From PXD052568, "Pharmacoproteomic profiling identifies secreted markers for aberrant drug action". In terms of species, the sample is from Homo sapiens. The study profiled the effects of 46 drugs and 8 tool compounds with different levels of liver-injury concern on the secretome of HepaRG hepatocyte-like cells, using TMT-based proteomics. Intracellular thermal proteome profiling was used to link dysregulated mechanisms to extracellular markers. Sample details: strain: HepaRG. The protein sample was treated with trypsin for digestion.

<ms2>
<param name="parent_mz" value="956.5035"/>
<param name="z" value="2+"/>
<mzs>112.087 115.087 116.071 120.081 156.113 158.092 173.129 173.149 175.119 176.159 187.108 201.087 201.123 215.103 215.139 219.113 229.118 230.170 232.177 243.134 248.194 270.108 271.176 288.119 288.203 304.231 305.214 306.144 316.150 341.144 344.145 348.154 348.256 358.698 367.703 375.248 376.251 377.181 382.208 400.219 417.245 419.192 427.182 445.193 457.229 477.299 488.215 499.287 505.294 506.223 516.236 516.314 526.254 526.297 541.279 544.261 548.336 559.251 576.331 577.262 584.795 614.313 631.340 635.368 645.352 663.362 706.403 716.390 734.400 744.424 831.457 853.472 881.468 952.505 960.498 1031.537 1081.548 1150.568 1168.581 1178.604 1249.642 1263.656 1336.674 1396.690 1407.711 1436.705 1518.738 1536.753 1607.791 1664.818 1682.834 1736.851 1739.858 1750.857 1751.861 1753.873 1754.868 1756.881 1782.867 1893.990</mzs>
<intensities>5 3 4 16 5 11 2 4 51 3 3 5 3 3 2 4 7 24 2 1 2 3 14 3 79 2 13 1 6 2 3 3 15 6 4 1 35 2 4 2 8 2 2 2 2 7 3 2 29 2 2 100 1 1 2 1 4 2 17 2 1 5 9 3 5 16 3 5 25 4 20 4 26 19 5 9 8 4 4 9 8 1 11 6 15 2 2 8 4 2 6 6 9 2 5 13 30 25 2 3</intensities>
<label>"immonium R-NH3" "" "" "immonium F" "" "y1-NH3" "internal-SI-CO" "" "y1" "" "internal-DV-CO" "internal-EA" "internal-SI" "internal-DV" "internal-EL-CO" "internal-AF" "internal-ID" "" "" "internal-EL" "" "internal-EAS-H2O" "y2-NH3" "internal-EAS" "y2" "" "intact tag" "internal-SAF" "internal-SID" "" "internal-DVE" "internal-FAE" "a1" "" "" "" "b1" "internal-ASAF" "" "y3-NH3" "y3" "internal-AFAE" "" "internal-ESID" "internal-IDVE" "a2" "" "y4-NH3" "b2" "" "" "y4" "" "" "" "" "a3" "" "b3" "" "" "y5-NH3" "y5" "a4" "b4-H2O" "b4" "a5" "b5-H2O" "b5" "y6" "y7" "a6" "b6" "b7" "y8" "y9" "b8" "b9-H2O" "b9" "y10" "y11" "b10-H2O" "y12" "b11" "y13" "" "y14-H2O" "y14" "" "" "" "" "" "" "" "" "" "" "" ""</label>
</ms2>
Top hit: (tmtpro)-AEASAFAESIDVELR, probability 0.99
Monoisotopic mass: 1910.9910 Da
Matched intensity: 78%
Bond coverage: 14 of 14
Protein match: Periplakin (PPL, O60437)
Position in protein: 1366-1380
Taxon: Homo sapiens
Neutral mass: 1910.992 Da